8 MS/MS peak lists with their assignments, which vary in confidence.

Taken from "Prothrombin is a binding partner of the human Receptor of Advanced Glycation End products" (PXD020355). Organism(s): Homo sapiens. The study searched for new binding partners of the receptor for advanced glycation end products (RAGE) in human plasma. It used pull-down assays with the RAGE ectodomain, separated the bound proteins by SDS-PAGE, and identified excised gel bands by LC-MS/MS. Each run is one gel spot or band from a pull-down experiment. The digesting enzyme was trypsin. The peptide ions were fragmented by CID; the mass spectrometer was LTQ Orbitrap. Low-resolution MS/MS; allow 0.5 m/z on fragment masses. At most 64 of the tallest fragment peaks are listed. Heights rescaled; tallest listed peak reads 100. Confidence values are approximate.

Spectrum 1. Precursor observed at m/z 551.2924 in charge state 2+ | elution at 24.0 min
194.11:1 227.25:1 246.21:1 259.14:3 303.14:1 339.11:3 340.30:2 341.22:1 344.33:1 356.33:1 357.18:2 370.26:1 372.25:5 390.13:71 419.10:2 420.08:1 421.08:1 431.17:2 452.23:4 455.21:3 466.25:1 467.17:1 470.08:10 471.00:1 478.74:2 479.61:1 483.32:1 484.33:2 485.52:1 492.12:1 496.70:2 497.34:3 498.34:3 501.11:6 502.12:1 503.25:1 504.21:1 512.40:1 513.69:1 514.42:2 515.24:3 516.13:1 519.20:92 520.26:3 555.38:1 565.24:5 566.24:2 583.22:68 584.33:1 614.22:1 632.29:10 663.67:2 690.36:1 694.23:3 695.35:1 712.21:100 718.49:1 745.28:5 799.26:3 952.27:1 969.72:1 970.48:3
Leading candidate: EVQLVETGGGL, fair
Fragment annotation: b3-H2O = 339.11, b3 = 357.18, b4-H2O = 452.23, b4 = 470.08, b4 isotope = 471.00, y6-H2O = 515.24, y6-H2O isotope = 516.13, y7 = 632.29, y8 = 745.28, b7 = 799.26, b10 = 970.48

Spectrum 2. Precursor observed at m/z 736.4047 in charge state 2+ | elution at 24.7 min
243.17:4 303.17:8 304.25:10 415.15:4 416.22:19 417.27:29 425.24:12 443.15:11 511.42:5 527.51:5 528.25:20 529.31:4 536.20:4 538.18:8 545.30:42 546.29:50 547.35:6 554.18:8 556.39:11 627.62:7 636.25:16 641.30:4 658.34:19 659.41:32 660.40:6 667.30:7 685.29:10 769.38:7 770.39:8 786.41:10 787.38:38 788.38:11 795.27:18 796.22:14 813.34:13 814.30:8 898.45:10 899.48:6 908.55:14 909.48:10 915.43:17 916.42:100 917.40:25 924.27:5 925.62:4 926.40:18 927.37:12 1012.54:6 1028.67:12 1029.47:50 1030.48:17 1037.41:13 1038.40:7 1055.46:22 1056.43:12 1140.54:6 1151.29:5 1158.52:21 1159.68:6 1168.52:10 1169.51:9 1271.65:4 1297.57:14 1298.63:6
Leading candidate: LSLEIEQLELQ(+0.98)R, good
Precursor mass error: +1.3 ppm
Fragment annotation: y2 = 304.25, a4 = 415.15, y3 = 417.27, b4-H2O = 425.24, b4 = 443.15, a5 or y4-H2O = 528.25, b5-H2O = 538.18, y4 = 546.29, y4 isotope = 547.35, b5 = 556.39, y10(2+) = 636.25, y5-H2O = 641.30, y5 = 659.41, y5 isotope = 660.40, b6-H2O = 667.30, b6 = 685.29, y6-H2O = 769.38, y6-NH3 = 770.39, y6 = 787.38, y6 isotope = 788.38, b7-H2O = 795.27, b7 = 813.34, b7 isotope = 814.30, a8 or y7-H2O = 898.45, y7 = 916.42, y7 isotope = 917.40, b8 = 926.40, b8 isotope = 927.37, y8-NH3 = 1012.54, y8 = 1029.47, y8 isotope = 1030.48, b9-H2O = 1037.41, b9 = 1055.46, b9 isotope = 1056.43, y9 = 1158.52, y9 isotope = 1159.68, b10 = 1168.52, b10 isotope = 1169.51, y10 = 1271.65, b11 = 1297.57, b11 isotope = 1298.63

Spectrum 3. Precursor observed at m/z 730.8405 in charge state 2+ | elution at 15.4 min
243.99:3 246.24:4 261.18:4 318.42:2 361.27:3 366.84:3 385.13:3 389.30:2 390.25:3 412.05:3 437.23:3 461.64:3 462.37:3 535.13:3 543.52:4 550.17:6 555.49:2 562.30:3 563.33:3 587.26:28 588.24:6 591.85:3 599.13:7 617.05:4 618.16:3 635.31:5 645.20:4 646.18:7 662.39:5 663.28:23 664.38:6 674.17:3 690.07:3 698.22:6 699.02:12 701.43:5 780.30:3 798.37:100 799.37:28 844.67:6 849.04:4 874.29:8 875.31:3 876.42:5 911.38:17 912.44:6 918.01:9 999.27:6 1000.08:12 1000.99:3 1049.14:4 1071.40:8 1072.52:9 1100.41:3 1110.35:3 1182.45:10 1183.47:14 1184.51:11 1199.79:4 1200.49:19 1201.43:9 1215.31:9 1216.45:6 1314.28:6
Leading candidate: LM(+15.99)Q(+0.98)C(+57.02)LPNPEDVK, firm
Precursor mass error: -1.5 ppm
Fragment annotation: y2 = 246.24, b2 = 261.18, y3 = 361.27, b4 = 550.17, y5 = 587.26, y5 isotope = 588.24, a5 = 635.31, b5-H2O = 645.20, b5-NH3 = 646.18, b5 = 663.28, b5 isotope = 664.38, y7-H2O = 780.30, y7 = 798.37, y7 isotope = 799.37, b7 = 874.29, b7 isotope = 875.31, y8 = 911.38, y8 isotope = 912.44, y9 = 1071.40, b9 = 1100.41, y10-H2O = 1182.45, y10-NH3 = 1183.47, y10-NH3 isotope = 1184.51, y10 = 1200.49, y10 isotope = 1201.43, b10 = 1215.31, b10 isotope = 1216.45

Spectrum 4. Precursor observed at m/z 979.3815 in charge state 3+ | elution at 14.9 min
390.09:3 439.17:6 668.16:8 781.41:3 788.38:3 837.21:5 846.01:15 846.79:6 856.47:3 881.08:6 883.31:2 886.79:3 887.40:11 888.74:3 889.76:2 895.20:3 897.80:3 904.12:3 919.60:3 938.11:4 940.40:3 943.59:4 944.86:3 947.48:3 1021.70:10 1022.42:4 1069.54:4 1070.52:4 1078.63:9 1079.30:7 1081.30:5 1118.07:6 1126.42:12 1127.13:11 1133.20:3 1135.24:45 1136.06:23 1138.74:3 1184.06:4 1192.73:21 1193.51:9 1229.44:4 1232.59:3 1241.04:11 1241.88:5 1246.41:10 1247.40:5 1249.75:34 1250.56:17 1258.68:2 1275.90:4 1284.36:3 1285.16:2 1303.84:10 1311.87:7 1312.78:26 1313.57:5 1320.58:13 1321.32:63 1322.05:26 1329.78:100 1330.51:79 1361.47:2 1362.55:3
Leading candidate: IGDTC(+57.02)DNNQDIDEDGHQNNLDNC(+57.02)PY, good
Precursor mass error: -1.0 ppm
Fragment annotation: y3 = 439.17, y5 = 668.16, y6 = 781.41, y13(2+) = 788.38, y14(2+) = 846.01, b18(2+) = 1021.70, b19(2+) = 1078.63, b20-NH3(2+) or b20-H2O(2+) = 1126.42, b20(2+) = 1135.24, b21(2+) = 1192.73, b11-NH3 = 1229.44, b11 = 1246.41, b11 isotope = 1247.40, b22(2+) = 1249.75, b23-H2O(2+) = 1320.58, b23(2+) = 1329.78, b12 = 1361.47

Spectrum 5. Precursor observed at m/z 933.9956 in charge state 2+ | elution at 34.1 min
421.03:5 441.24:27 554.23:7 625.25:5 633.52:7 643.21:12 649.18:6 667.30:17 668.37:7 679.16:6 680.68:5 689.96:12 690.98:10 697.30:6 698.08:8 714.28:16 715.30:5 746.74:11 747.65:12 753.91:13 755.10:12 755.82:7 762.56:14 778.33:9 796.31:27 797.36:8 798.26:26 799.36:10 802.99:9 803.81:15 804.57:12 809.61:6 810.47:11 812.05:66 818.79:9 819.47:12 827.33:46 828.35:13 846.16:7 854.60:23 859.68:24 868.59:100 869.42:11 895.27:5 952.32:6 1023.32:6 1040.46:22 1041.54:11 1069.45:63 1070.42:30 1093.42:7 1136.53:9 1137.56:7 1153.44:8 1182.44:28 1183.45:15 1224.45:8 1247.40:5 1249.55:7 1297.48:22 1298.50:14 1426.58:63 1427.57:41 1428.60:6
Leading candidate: YNHDIALLELDEPLVL, firm
Precursor mass error: -0.4 ppm
Fragment annotation: y4 = 441.24, b5-H2O = 625.25, b5 = 643.21, y6-H2O = 667.30, y6-H2O isotope = 668.37, b6-NH3 = 697.30, b6 = 714.28, b6 isotope = 715.30, y7 = 798.26, b14(2+) = 818.79, b7 = 827.33, b7 isotope = 828.35, b15(2+) = 868.59, y9 = 1040.46, y9 isotope = 1041.54, b9 = 1069.45, b9 isotope = 1070.42, y10 = 1153.44, b10 = 1182.44, b10 isotope = 1183.45, b11 = 1297.48, b11 isotope = 1298.50, b12 = 1426.58, b12 isotope = 1427.57

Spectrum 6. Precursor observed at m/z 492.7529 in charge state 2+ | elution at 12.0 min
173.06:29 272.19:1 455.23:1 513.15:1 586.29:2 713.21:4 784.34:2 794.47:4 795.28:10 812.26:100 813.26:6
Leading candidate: IVNGEEAVPG, good
Precursor mass error: -1.1 ppm
Fragment annotation: y2 = 173.06, y3 = 272.19, b5 = 513.15, b7 = 713.21, b8-H2O = 794.47, b8-NH3 = 795.28, b8 = 812.26, b8 isotope = 813.26

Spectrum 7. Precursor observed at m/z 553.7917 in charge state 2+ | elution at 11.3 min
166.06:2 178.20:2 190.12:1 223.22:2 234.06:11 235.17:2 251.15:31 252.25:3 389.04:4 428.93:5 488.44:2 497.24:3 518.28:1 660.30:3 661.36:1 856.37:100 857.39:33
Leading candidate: IHPVC(+57.02)LPDR, fair
Fragment annotation: a2 = 223.22, b2-NH3 = 234.06, b2 = 251.15, y7(2+) = 428.93, y8-H2O(2+) = 488.44, y8(2+) = 497.24, y5 = 660.30, y5 isotope = 661.36, y7 = 856.37, y7 isotope = 857.39

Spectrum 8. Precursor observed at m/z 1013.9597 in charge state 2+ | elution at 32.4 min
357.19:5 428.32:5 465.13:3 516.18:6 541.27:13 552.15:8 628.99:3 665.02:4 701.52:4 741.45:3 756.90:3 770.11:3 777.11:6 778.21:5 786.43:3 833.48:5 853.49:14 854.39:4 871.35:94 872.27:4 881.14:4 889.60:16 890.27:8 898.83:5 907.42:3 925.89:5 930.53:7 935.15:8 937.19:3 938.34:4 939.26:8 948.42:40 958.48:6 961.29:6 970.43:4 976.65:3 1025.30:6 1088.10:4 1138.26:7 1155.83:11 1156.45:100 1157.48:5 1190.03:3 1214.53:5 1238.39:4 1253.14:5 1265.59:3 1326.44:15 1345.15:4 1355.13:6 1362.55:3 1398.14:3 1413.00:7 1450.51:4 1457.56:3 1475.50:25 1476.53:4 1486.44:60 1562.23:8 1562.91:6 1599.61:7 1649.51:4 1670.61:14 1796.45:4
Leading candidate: DLQAIC(+57.02)GISC(+57.02)DELSSM(+15.99)VL, firm
Precursor mass error: -0.4 ppm
Fragment annotation: b3 = 357.19, y4 = 465.13, b5 = 541.27, y5 = 552.15, b8-H2O = 853.49, b8 = 871.35, b8 isotope = 872.27, b9 = 958.48, y10 = 1156.45, y10 isotope = 1157.48, y12 = 1326.44, b12 = 1362.55, b13-H2O = 1457.56, b13 = 1475.50, b13 isotope = 1476.53, y13 = 1486.44, y14 = 1599.61, b15 = 1649.51, y15 = 1670.61